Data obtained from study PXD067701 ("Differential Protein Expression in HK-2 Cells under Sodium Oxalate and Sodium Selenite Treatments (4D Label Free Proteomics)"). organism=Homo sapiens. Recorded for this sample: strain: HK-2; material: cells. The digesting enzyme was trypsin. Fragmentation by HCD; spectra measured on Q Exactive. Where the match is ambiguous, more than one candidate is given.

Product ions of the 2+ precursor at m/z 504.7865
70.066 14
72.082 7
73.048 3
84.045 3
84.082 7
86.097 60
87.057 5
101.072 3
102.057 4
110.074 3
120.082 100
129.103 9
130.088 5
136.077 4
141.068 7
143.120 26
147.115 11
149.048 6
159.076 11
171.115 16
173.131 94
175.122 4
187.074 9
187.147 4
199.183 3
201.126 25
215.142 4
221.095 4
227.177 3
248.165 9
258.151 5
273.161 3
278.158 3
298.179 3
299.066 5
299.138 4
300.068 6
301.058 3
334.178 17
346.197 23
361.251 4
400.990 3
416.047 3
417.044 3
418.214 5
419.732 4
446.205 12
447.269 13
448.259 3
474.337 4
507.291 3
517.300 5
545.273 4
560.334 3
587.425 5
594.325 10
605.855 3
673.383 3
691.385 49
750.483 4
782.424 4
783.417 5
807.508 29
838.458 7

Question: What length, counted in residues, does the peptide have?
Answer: It contains 9 residues.

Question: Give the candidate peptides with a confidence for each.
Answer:
* GLFPSNFVK [99%]

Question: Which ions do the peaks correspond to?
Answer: [(70.066, "imm(P)"), (72.082, "imm(V)"), (84.082, "imm(K-NH3)"), (86.097, "imm(L/I)"), (87.057, "imm(N)"), (120.082, "imm(F)"), (129.103, "y1-H2O"), (130.088, "y1-NH3"), (143.120, "a2"), (147.115, "y1"), (171.115, "b2"), (299.138, "int. PSN"), (346.197, "y6++"), (419.732, "y7++"), (446.205, "int. FPSN"), (691.385, "y6"), (838.458, "y7")]